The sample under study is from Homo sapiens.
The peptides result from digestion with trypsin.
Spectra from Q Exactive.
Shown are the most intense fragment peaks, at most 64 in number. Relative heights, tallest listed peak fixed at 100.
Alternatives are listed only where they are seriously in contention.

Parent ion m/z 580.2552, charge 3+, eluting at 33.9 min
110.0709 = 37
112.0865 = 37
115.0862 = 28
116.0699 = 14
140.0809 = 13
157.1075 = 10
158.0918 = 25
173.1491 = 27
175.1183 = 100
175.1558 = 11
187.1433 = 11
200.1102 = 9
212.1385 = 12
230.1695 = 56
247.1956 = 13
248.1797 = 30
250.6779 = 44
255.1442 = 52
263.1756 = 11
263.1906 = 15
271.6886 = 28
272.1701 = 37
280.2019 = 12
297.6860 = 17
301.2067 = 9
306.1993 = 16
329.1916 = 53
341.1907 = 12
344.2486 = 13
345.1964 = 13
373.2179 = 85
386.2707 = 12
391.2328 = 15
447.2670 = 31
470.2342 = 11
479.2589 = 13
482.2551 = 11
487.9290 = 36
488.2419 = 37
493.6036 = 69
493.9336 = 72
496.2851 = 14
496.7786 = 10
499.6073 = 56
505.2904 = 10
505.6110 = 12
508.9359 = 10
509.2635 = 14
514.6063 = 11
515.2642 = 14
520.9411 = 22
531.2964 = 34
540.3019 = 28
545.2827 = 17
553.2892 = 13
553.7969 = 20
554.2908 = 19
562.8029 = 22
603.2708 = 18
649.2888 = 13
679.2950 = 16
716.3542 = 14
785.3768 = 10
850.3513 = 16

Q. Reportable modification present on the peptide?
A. Yes, the peptide has a TMT 6/10/11-plex tag on the N-terminus, phosphorylation on S3, oxidation on M4 and phosphorylation on S5.

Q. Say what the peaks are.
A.
112.0865 imm R-NH3
157.1075 y1-H2O
158.0918 y1-NH3
175.1183 y1
230.1695 tag ion
255.1442 y2-NH3
263.1756 b2-NH3(2+)
271.6886 b2(2+)
272.1701 y2
306.1993 b3-H3PO4(2+)
373.2179 y3
386.2707 b1
470.2342 y4-H2O
488.2419 y4
603.2708 y5
716.3542 y6
785.3768 y7-H3PO4

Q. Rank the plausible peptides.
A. [+229.1629]-RRS[+79.9663]M[+15.9949]S[+79.9663]IDDTPR
ID confidence: 0.99

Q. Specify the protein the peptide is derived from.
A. Dedicator of cytokinesis protein 7 (DOCK7, Q96N67), residues 178 to 188.

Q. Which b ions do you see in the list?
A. b1 and b2.

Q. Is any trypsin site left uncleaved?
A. 2, located after R1 and R2.

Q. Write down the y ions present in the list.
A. y1, y2, y3, y4, y5 and y6.